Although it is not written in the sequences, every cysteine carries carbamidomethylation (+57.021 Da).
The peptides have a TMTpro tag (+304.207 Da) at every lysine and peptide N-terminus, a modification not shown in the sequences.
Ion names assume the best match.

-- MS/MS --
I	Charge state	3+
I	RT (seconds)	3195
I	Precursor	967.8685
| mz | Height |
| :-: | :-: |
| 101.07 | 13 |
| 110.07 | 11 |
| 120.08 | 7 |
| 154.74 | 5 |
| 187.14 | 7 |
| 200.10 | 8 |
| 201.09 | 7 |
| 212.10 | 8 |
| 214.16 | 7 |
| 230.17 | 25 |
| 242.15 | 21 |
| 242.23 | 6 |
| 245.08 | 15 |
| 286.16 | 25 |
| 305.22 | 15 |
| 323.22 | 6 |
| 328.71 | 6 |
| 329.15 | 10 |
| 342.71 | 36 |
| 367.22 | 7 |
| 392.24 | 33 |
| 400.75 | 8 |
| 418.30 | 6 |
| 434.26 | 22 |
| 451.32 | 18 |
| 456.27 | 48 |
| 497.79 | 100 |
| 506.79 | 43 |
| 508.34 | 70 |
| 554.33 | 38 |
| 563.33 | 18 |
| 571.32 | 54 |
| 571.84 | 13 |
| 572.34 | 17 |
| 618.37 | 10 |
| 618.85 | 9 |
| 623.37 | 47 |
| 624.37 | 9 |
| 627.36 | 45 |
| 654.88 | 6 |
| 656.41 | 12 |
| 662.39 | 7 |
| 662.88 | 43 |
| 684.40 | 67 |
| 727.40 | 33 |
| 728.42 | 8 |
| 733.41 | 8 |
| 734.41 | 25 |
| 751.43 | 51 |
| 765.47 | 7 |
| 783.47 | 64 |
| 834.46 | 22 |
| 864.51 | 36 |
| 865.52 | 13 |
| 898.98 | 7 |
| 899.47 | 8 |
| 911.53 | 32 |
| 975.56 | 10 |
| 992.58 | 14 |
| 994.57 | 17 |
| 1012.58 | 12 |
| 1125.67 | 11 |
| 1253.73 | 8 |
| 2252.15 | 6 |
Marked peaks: 451.32 = y(1), 508.34 = y(2), 623.37 = y(3), 751.43 = y(4), 864.51 = y(5), 992.58 = y(6), 434.26 = b(1), 571.32 = b(2), 286.16 = b(2)(2+), 684.40 = b(3), 342.71 = b(3)(2+), 783.47 = b(4), 392.24 = b(4)(2+), 911.53 = b(5), 456.27 = b(5)(2+), 1012.58 = b(6), 506.79 = b(6)(2+), 1125.67 = b(7), 563.33 = b(7)(2+), 1253.73 = b(8), 627.36 = b(8)(2+), 662.88 = b(9)(2+), 727.40 = b(10)(2+), 834.46 = b(12)(2+), 898.98 = b(13)(2+), 733.41 = y(4)-H2O, 734.41 = y(4)-NH3, 367.22 = y(4)-H2O(2+), 975.56 = y(6)-NH3, 765.47 = b(4)-H2O, 994.57 = b(6)-H2O, 497.79 = b(6)-H2O(2+), 554.33 = b(7)-H2O(2+), 618.37 = b(8)-H2O(2+), 618.85 = b(8)-NH3(2+), 656.41 = a(3), 200.10 = QA internal, 201.09 = AE internal, 214.16 = LQ-CO internal, 242.15 = LQ internal, 245.08 = DE internal, 329.15 = QAE internal, 101.07 = imm Q, 110.07 = imm H, 305.22 = cleaved tag
Rank 1: EHLVQTLQAEVDELQIQDGK
Estimated probability: 99%
Error: +3.3 ppm
Backbone bonds with an ion: 18 of 19
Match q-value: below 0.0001

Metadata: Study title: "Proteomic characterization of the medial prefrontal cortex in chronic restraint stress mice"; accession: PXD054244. Origin (species): Mus musculus. Experimental condition: material: medial prefrontal cortex. Digested with trypsin. Which instrument? Orbitrap Fusion Lumos.